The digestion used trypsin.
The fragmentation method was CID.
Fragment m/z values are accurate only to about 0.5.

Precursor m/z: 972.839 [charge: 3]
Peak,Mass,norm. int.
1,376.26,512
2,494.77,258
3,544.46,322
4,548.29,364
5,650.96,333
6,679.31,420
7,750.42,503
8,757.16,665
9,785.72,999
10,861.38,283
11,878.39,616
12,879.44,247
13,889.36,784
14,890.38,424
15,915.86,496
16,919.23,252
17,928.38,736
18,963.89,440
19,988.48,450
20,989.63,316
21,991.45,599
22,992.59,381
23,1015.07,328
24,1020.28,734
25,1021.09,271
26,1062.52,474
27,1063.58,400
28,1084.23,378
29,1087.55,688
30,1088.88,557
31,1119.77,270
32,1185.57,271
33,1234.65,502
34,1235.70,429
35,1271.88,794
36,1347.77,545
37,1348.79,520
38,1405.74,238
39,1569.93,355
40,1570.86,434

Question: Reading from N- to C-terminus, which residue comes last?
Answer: Lysine, K.

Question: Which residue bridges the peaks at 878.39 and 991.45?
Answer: For a gap of 113.06, the match is leucine or isoleucine (L/I), with residue mass 113.08.

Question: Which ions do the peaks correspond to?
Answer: 376.26 y1 | 548.29 y3 | 679.31 y4 | 750.42 y5 | 878.39 y6 | 991.45 y7 | 1062.52 y8 | 650.96 y10(2+) | 757.16 y12(2+) | 785.72 y13(2+) | 915.86 y15(2+) | 889.36 b6 | 988.48 b7 | 494.77 b7(2+) | 1087.55 b8 | 1234.65 b9 | 1347.77 b10 | 928.38 b15(2+) | 963.89 b16(2+) | 1020.28 b17(2+) | 1084.23 b18(2+) | 1119.77 b19(2+) | 1185.57 b20(2+) | 919.23 b15-18(2+) | 861.38 y6-17 or a6 | 879.44 y6+i | 890.38 b6+i | 989.63 b7+i | 992.59 y7+i | 1063.58 y8+i | 1235.70 b9+i | 1348.79 b10+i

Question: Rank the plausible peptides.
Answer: (tmt)-C(cam)LAAEDVVFIGPDTHAIQAMGDK(tmt) [0.99]

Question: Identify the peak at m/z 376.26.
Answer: That peak, m/z 376.26, is y1: the last residue (K), charge 1+.

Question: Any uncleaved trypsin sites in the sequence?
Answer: No, none.

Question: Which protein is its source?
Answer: Propionyl-CoA carboxylase alpha chain, mitochondrial (PCCA, P05165), residues 155 to 177.

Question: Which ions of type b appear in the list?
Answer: b6, b7, b8, b9, b10, b15, b16, b17, b18, b19 and b20.